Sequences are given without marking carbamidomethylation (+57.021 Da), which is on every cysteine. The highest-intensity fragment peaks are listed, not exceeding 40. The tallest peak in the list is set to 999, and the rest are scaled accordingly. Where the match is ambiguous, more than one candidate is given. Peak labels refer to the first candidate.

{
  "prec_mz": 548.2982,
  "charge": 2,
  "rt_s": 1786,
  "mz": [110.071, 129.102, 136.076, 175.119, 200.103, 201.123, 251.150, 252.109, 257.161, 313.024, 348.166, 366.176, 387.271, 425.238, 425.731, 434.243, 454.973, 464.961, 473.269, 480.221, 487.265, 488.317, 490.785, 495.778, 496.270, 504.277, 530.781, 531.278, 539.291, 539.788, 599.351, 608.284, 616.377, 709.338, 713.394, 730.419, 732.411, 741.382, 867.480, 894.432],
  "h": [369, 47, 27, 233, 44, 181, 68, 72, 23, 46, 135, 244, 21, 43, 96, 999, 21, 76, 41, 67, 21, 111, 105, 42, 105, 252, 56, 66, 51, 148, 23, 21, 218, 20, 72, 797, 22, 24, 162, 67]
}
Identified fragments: imm. H = 110.071; y1 = 175.119; a2 = 201.123; int LH = 251.150; int HN = 252.109; y2-NH3 = 257.161; b3-H2O = 348.166; b3 = 366.176; y3 = 387.271; y7-H2O^2+ = 425.238; y7-NH3^2+ = 425.731; y7^2+ = 434.243; b4 = 480.221; y4 = 488.317; y8^2+ = 490.785; precursor-H2O^2+ = 539.291; precursor-NH3^2+ = 539.788; y5-NH3 = 599.351; b5 = 608.284; y5 = 616.377; y6-NH3 = 713.394; y6 = 730.419; y7 = 867.480
Suggested sequence: DLHNQTLVR 0.99
Modified residues: none
Mass error: -1.3 ppm
Measured neutral mass: 1094.582 Da

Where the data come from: Species: Homo sapiens. How were the ions fragmented? By HCD.